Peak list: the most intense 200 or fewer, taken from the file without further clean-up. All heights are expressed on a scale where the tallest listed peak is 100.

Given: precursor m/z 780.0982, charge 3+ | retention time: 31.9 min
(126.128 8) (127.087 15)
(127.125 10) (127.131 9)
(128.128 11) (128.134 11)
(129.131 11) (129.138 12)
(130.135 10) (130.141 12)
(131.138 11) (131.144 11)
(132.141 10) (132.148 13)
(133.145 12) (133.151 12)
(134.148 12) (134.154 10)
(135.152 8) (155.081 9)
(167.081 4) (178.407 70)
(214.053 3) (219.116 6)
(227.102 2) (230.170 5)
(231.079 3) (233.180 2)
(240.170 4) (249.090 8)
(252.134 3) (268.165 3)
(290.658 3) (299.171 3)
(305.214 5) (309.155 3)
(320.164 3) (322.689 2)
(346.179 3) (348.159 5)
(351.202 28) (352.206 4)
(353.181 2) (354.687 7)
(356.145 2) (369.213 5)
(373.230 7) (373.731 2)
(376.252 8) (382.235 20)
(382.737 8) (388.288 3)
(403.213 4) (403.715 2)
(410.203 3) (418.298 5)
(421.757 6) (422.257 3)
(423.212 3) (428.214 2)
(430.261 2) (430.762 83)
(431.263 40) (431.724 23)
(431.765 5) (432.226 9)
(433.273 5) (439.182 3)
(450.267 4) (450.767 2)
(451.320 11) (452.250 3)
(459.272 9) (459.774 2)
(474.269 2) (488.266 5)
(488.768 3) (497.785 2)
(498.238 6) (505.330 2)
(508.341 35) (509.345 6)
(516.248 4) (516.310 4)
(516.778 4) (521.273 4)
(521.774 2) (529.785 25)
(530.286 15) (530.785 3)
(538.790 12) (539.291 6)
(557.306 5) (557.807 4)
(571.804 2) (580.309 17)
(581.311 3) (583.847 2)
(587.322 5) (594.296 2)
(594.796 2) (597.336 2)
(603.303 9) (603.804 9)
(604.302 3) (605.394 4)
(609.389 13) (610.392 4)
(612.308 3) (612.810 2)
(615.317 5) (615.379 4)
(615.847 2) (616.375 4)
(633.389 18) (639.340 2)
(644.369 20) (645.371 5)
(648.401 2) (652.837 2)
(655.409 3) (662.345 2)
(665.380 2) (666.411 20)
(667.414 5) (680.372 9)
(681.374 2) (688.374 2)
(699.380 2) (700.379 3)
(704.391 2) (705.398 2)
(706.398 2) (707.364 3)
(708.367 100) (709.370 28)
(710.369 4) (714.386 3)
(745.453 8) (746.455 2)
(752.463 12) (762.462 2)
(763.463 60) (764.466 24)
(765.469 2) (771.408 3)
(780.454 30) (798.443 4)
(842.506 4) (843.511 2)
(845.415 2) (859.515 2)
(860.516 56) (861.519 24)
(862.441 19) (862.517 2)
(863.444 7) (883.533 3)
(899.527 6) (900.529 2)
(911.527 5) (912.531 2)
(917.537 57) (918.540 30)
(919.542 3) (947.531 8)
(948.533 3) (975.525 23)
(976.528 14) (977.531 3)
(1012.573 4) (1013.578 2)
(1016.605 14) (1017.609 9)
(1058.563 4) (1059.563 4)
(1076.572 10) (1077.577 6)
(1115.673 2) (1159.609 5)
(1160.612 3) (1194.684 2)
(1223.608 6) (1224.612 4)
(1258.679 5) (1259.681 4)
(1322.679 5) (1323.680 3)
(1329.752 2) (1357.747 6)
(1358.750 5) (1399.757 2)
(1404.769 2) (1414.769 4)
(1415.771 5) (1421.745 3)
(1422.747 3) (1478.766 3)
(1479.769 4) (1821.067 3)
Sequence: (tmtpro)-AGM(ox)QPGLTM(ox)VVGPPGTGK(tmtpro)
Chance of being right: 0.99
Molecular formula: C89[13C]14H174N22[15N]4O30S2; Calculated mass: 2337.2682 Da; Error: +2.0 ppm; Explained intensity: 75%; Bond coverage: 16 of 17; Neutral mass: 2337.273 Da; Order not fixed by the main ion series: P5-G6
Annotation:
| m/z | ion |
|---|---|
| 126.128 | reporter ion |
| 127.087 | int PG-CO |
| 127.125 | reporter ion |
| 127.131 | reporter ion |
| 128.128 | reporter ion |
| 128.134 | reporter ion |
| 129.131 | reporter ion |
| 129.138 | reporter ion |
| 130.135 | reporter ion |
| 130.141 | reporter ion |
| 131.138 | reporter ion |
| 131.144 | reporter ion |
| 132.141 | reporter ion |
| 132.148 | reporter ion |
| 133.145 | reporter ion |
| 133.151 | reporter ion |
| 134.148 | reporter ion |
| 134.154 | reporter ion |
| 135.152 | reporter ion |
| 155.081 | int PG |
| 231.079 | int TM(ox)-H2O |
| 249.090 | int TM(ox) |
| 252.134 | int GPP |
| 268.165 | int PGL |
| 305.214 | whole tag |
| 309.155 | int GPPG |
| 346.179 | int M(ox)VV |
| 348.159 | int TM(ox)V |
| 351.202 | int VGPP |
| 352.206 | int VGPP M+1 |
| 353.181 | int PPGT |
| 369.213 | int PGLT |
| 373.230 | y5-H2O^2+ |
| 373.731 | y5-H2O^2+ M+1 |
| 376.252 | b1 |
| 382.235 | y5^2+ |
| 382.737 | y5^2+ M+1 |
| 410.203 | int PPGTG |
| 421.757 | y6-H2O^2+ |
| 422.257 | y6-H2O^2+ M+1 |
| 430.762 | y6^2+ |
| 431.263 | y6^2+ M+1 |
| 431.765 | y6^2+ M+2 |
| 433.273 | b2 |
| 450.267 | y7-H2O^2+ |
| 450.767 | y7-H2O^2+ M+1 |
| 451.320 | y1 |
| 459.272 | y7^2+ |
| 459.774 | y7^2+ M+1 |
| 508.341 | y2 |
| 509.345 | y2 M+1 |
| 516.248 | int PGLTM(ox) |
| 516.310 | b3-CH4SO |
| 580.309 | b3 |
| 581.311 | b3 M+1 |
| 609.389 | y3 |
| 610.392 | y3 M+1 |
| 615.317 | int PGLTM(ox)V |
| 644.369 | b4-CH4SO |
| 645.371 | b4-CH4SO M+1 |
| 648.401 | y4-H2O |
| 666.411 | y4 |
| 667.414 | y4 M+1 |
| 680.372 | a4 |
| 681.374 | a4 M+1 |
| 708.367 | b4 |
| 709.370 | b4 M+1 |
| 710.369 | b4 M+2 |
| 745.453 | y5-H2O |
| 746.455 | y5-H2O M+1 |
| 763.463 | y5 |
| 764.466 | y5 M+1 |
| 765.469 | y5 M+2 |
| 798.443 | b6-CH4SO |
| 842.506 | y6-H2O |
| 843.511 | y6-H2O M+1 |
| 845.415 | b6-NH3 |
| 860.516 | y6 |
| 861.519 | y6 M+1 |
| 862.441 | b6 |
| 862.517 | y6 M+2 |
| 863.444 | b6 M+1 |
| 899.527 | y7-H2O |
| 900.529 | y7-H2O M+1 |
| 911.527 | b7-CH4SO |
| 912.531 | b7-CH4SO M+1 |
| 917.537 | y7 |
| 918.540 | y7 M+1 |
| 919.542 | y7 M+2 |
| 947.531 | a7 |
| 948.533 | a7 M+1 |
| 975.525 | b7 |
| 976.528 | b7 M+1 |
| 977.531 | b7 M+2 |
| 1012.573 | b8-CH4SO |
| 1013.578 | b8-CH4SO M+1 |
| 1016.605 | y8 |
| 1017.609 | y8 M+1 |
| 1058.563 | b8-H2O |
| 1059.563 | b8-H2O M+1 |
| 1076.572 | b8 |
| 1077.577 | b8 M+1 |
| 1115.673 | y9 |
| 1159.609 | b9-CH4SO |
| 1160.612 | b9-CH4SO M+1 |
| 1223.608 | b9 |
| 1224.612 | b9 M+1 |
| 1258.679 | b10-CH4SO |
| 1259.681 | b10-CH4SO M+1 |
| 1322.679 | b10 |
| 1323.680 | b10 M+1 |
| 1357.747 | b11-CH4SO |
| 1358.750 | b11-CH4SO M+1 |
| 1414.769 | b12-CH4SO |
| 1415.771 | b12-CH4SO M+1 |
| 1421.745 | b11 |
| 1422.747 | b11 M+1 |
| 1478.766 | b12 |
| 1479.769 | b12 M+1 |

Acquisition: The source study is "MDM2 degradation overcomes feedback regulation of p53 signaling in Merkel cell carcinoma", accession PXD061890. Biological source: Homo sapiens. Proteolytic enzyme: trypsin. Fragmentation was carried out by HCD, with Orbitrap Fusion Lumos as the instrument.